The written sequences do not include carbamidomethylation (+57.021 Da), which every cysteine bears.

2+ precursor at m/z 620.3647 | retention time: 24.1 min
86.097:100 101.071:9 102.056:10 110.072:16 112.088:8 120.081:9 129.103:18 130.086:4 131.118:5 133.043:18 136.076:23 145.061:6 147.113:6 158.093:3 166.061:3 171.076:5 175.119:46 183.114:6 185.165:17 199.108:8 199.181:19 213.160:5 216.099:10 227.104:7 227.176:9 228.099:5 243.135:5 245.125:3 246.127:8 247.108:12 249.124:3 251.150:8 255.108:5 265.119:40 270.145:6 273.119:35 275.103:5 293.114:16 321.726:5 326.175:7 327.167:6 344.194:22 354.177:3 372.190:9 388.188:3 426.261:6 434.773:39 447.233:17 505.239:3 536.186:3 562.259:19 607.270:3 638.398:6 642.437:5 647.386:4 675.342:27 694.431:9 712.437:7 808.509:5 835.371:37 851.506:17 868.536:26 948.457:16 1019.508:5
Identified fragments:
immonium L/I	86.097
immonium E	102.056
immonium R-NH3	112.088
b2	145.061
y1-NH3	158.093
y1	175.119
b3	216.099
a4	245.125
b4-H2O	255.108
b4	273.119
a5	344.194
b5-H2O	354.177
b5	372.190
y7-NH3^2	426.261
y7^2	434.773
y5	642.437
internal PEVVLR	694.431
y7-NH3	851.506
y7	868.536
Assignment: SGAGVPEVVLRR, probability 99%
Formula: C53H94N18O16
Mass error: +4.3 ppm
Share of listed intensity explained: 43%
Bonds covered: 6 of 11
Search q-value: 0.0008
Organism: Mus musculus
Observed mass: 1238.715 Da
Stretches of unproven order: S1-G2, P6-E7, V8-R11

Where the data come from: Sample organism: Mus musculus. Experimental condition: strain: GAN-KP gastric cancer cells; material: extracellular vesicles from conditioned medium. Digested with trypsin. Instrument | Q Exactive.